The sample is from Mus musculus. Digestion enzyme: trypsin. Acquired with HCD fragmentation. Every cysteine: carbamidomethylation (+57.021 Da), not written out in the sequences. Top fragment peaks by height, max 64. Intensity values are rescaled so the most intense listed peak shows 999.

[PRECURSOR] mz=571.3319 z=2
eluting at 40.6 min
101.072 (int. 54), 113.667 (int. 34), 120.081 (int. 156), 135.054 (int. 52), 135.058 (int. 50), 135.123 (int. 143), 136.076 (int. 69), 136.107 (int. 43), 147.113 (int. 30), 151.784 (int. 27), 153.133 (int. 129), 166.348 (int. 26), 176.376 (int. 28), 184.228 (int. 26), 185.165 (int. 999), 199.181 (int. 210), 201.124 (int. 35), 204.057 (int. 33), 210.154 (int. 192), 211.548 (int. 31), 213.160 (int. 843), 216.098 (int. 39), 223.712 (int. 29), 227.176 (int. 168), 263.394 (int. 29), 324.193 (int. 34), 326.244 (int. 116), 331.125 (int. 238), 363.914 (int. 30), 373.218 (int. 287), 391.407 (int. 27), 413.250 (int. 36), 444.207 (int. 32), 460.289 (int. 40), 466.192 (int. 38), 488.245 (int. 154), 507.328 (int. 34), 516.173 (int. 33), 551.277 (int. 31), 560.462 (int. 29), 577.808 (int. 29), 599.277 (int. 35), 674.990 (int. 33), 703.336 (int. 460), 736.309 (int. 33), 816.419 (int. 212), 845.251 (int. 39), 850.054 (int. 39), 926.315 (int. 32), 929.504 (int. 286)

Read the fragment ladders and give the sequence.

Precursor neutral mass is 1140.649 Da (m/z 571.3319, charge state 2+).

y ladder, starting at 19.018 for water plus a proton, read from the C-terminus:
y1 153.133: +134.115 = K(+6.02)
y2 210.154: +57.021 = G
y3 373.218: +163.064 = Y
y4 488.245: +115.027 = D
y6 703.336: +215.091 = a gap that fits N + T, or Q + S (order open)
y7 816.419: +113.083 = L/I
y8 929.504: +113.085 = L/I
Gap between the last y ion and the whole peptide (MH+): 212.15 = a gap that fits L/I + V (order open)

b ions in order from the N-terminus, measured from a proton (1.007):
b2 213.160: +212.153 = a gap that fits L/I + V (order open)
b3 326.244: +113.084 = L/I

So far the sequence reads [212.153]LL[215.091]DYGK[Label:13C(6)], with masses in place of the unread parts. Each L may be isoleucine.

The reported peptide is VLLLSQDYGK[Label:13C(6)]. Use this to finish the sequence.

- VL: calculated 212.152, observed 212.153
- SQ: calculated 215.091, observed 215.091
The whole peptide comes to 1140.649 Da, against 1140.649 measured.

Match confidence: 0.99
Assigned peaks: {"y(1)": 153.133, "y(2)": 210.154, "y(3)": 373.218, "y(4)": 488.245, "y(6)": 703.336, "y(7)": 816.419, "y(8)": 929.504, "b(2)": 213.160, "b(3)": 326.244, "y(1)-H2O": 135.123, "y(1)-NH3": 136.107, "y(5)-NH3": 599.277, "a(2)": 185.165, "int. LL-CO": 199.181, "int. LS": 201.124, "int. SQ": 216.098, "int. LL": 227.176, "int. SQD": 331.125, "int. LSQD": 444.207, "Imm-Q": 101.072, "Imm-Y": 136.076}